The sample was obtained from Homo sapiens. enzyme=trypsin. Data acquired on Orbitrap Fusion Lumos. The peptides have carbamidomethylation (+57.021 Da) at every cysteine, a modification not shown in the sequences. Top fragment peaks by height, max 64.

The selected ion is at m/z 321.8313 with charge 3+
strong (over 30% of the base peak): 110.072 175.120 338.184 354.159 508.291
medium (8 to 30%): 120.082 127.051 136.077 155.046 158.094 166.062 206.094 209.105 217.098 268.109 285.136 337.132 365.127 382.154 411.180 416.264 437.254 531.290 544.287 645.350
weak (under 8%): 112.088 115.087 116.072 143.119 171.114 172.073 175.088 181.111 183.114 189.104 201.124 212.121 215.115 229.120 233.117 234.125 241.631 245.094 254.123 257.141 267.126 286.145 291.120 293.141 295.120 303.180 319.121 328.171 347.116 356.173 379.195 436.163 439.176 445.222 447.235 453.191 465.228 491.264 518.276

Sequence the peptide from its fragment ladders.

For precursor m/z 321.8313 and charge 3+: neutral mass 962.472 Da.

y-ion series, C-terminus onward, starting at 19.018 (water plus a proton):
y1 175.120: +156.102 = R
y2 338.184: +163.064 = Y
y3 437.254: +99.070 = V
y4 508.291: +71.037 = A
y5 645.350: +137.059 = H
MH+ - last y ion: 318.13 = an unread stretch

Combined: (318.13 Da)HAVYR. These steps give only the mass of each gap.

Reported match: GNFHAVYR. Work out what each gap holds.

- GNF: calculated 318.133, observed 318.13
Its calculated mass is 962.472 Da, and the precursor gives 962.472.

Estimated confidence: high
Labelled peaks:
- H immonium, 110.07
- R-NH3 immonium, 112.09
- F immonium, 120.08
- Y immonium, 136.08
- int(AV-CO), 143.12
- b2-NH3, 155.05
- y1-NH3, 158.09
- int(AV), 171.11
- b2, 172.07
- y1, 175.12
- int(HA-CO), 181.11
- int(HA), 209.11
- int(FH-CO), 257.14
- int(FH), 285.14
- y2, 338.18
- int(FHA), 356.17
- y3, 437.25
- b4-NH3, 439.18
- y7-NH3++, 445.22
- y4-NH3, 491.26
- y4, 508.29
- y5, 645.35